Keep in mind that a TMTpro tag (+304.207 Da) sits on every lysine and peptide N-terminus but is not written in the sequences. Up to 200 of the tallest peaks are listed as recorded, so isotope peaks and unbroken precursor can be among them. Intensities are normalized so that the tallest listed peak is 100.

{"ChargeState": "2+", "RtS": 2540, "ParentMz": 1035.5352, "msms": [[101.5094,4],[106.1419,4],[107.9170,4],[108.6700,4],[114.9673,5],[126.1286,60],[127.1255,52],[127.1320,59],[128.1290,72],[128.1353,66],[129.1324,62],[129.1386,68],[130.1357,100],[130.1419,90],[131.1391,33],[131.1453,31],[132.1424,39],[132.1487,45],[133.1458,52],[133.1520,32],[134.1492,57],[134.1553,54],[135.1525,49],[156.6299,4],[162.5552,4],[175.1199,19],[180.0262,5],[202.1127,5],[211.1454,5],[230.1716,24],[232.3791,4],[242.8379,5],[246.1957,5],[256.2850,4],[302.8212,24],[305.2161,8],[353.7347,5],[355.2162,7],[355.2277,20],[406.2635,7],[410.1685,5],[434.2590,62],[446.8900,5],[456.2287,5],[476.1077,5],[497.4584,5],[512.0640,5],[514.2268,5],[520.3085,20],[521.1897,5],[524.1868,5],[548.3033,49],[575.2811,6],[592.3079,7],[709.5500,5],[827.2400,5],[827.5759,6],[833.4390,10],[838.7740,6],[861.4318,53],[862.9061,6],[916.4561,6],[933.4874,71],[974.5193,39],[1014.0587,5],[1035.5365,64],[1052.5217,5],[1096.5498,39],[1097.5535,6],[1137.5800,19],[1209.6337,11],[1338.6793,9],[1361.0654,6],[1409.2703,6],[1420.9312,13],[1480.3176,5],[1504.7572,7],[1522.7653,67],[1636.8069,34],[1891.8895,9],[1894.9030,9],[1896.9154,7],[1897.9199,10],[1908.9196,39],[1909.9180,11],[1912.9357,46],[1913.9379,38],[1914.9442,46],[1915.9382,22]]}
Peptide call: ENPSEIYPIMNTTTR
Posterior probability: 0.99
Modified residues: only the fixed ones; Molecular formula: C83[13C]7H145N21[15N]2O30S; Theoretical neutral mass: 2069.0424 Da; Error: +6.5 ppm; Protein's organism: Mus musculus; Order not fixed by the main ion series: P3-S4, P8-M10, N11-T14
Fragment annotation:
mz,ion
126.1286,reporter
127.1255,reporter
127.1320,reporter
128.1290,reporter
128.1353,reporter
129.1324,reporter
129.1386,reporter
130.1357,reporter
130.1419,reporter
131.1391,reporter
131.1453,reporter
132.1424,reporter
132.1487,reporter
133.1458,reporter
133.1520,reporter
134.1492,reporter
134.1553,reporter
135.1525,reporter
175.1199,y1
211.1454,PI internal
305.2161,tag ion
406.2635,a1
434.2590,b1
456.2287,PIMN internal
520.3085,a2
548.3033,b2
575.2811,y5-NH3
592.3079,y5
833.4390,a5
861.4318,b5
916.4561,y8-NH3
933.4874,y8
974.5193,b6
1035.5365,precursor²⁺
1096.5498,y9
1097.5535,y9 iso1
1137.5800,b7
1209.6337,y10
1338.6793,y11
1504.7572,y13-H2O
1522.7653,y13
1636.8069,y14

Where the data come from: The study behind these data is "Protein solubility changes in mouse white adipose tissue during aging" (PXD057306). Sample species: Mus musculus. Recorded for this sample: run type: fraction series; material: white adipose tissue; fraction: basic pH reverse phase fraction 26. Protein cleavage by trypsin. Precursors were fragmented using HCD; instrument: Q Exactive HF.